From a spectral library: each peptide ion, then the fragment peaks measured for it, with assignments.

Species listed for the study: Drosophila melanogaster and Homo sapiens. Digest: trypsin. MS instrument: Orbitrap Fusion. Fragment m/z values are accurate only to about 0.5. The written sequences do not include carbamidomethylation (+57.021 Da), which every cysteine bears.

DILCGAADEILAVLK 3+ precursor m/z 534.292
129.13	20	?
130.02	14	?
131.07	17	?
133.00	11	?
136.04	14	?
147.09	30	y1
175.13	10	?
182.94	9	?
185.20	17	?
187.12	11	?
199.10	11	?
200.22	15	?
201.15	100	a2
218.06	10	?
223.09	11	?
229.02	46	b2
242.05	11	y2-H2O
245.02	15	?
251.13	18	?
259.29	11	?
260.14	39	y2
274.08	14	?
284.23	29	?
289.05	23	?
298.20	10	?
338.17	13	?
342.07	21	b3
359.26	22	y3
360.17	12	?
387.29	13	?
397.24	18	?
402.15	10	?
427.28	12	?
430.20	53	y4
431.21	15	y4 13C
446.00	11	?
473.09	9	b9++
475.09	22	?
494.03	10	?
496.73	18	?
498.23	17	?
499.16	10	?
517.23	14	?
541.95	11	?
543.25	93	y5
544.27	39	y5 13C
545.16	12	?
559.11	14	b5
560.07	10	?
591.20	11	?
610.31	12	?
630.16	34	b6
656.36	45	y6
657.38	24	y6 13C
699.46	21	?
701.13	12	b7
785.32	12	y7
816.23	11	b8
900.41	33	y8
901.11	12	?
945.32	9	b9
971.40	15	y9
1099.43	20	?
1100.40	10	?
ID confidence: confident

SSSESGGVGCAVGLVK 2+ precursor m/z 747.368
129.12	42	y1-H2O
130.02	17	?
136.11	18	?
147.06	40	y1
157.07	17	b2-H2O
175.14	25	b2
185.02	21	?
189.10	13	?
198.14	11	?
199.05	18	?
213.03	18	?
214.05	12	?
217.04	22	?
226.06	19	?
244.08	36	b3-H2O
246.12	17	y2
261.99	13	b3
263.02	22	?
286.07	13	?
310.18	13	?
314.78	12	?
341.08	18	y3-H2O
345.01	18	?
355.04	18	?
357.04	14	?
359.07	14	y3
373.09	24	b4-H2O
401.06	14	?
416.27	57	y4
442.05	23	?
460.07	13	b5-H2O
470.13	18	?
488.17	17	?
499.08	17	?
515.34	19	y5
517.19	26	b6-H2O
535.16	12	b6
556.12	12	?
566.31	86	?
586.26	22	y6
632.12	13	?
640.41	12	?
649.30	87	?
651.21	14	?
696.21	13	?
698.29	12	?
715.36	14	?
717.57	14	?
720.41	14	?
729.26	16	y7-NH3
737.41	15	?
738.48	21	precursor-H2O++
803.31	100	y8
804.26	62	y8 13C
902.36	18	y9
906.28	21	?
959.34	28	y10
960.38	16	y10 13C
1016.36	55	y11
1017.26	26	y11 13C
1052.44	13	?
1103.40	38	y12
1104.37	21	y12 13C
1131.27	21	?
ID confidence: confident

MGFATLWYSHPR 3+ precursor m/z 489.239
110.22	12	?
120.10	100	Imm-F
127.05	16	?
129.09	22	?
130.12	10	?
136.09	12	Imm-Y
147.07	11	?
159.08	12	Imm-W
175.12	29	y1
187.14	9	?
189.08	12	b2
191.16	7	?
199.19	8	?
203.04	19	?
205.09	7	y3++
217.14	9	?
226.21	8	?
227.17	7	?
244.15	24	?
249.06	10	?
251.12	14	?
272.18	10	y2
341.22	17	?
342.17	10	?
356.41	8	?
378.52	7	?
380.20	7	?
400.16	7	?
414.81	8	?
417.18	7	?
423.10	7	y6++
452.21	7	?
472.24	7	?
474.34	7	?
496.21	15	y4
527.16	16	?
528.23	11	?
548.19	24	?
549.18	10	?
582.27	11	?
583.23	10	?
591.90	7	?
605.25	7	?
619.22	7	?
640.27	11	?
641.26	8	?
642.21	7	?
659.25	26	y5
660.41	9	y5 13C
661.29	33	?
662.31	16	?
681.33	7	?
689.32	10	?
711.24	10	?
712.25	8	?
752.40	7	?
753.30	6	?
774.38	23	?
775.36	13	?
783.34	7	?
844.36	7	?
845.33	35	y6
846.28	13	y6 13C
958.41	7	y7
ID confidence: confident

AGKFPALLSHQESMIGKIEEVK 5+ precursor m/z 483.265
120.06	100	Imm-F
121.10	9	?
129.06	29	b2 or y1-H2O
130.07	12	?
136.03	19	?
147.07	14	y1
157.08	5	?
159.00	6	?
165.98	43	?
166.98	5	?
169.09	6	?
175.04	9	?
186.09	16	?
187.08	6	?
199.12	6	?
201.14	5	?
219.12	15	?
220.10	7	?
231.08	5	?
233.06	6	?
237.08	8	?
246.14	10	y2
247.12	6	?
248.14	8	?
249.10	6	?
272.44	8	?
288.16	5	?
313.09	7	?
369.17	5	?
370.16	7	?
375.22	5	y3
386.31	8	?
395.21	8	?
401.51	5	?
404.18	13	b4
405.16	5	b4 13C
424.28	5	?
446.22	5	?
447.17	6	?
451.60	9	?
474.11	8	?
475.10	6	?
532.99	5	?
538.94	7	?
559.06	5	?
572.20	9	b6
582.20	25	?
617.24	7	y5
624.19	6	?
625.20	6	?
653.17	42	?
654.20	15	?
682.10	5	?
689.17	5	?
696.05	5	?
717.24	13	?
718.28	20	?
719.28	7	?
752.25	7	?
772.28	21	?
773.28	8	?
800.22	35	?
801.19	20	?
802.28	9	?
ID confidence: confident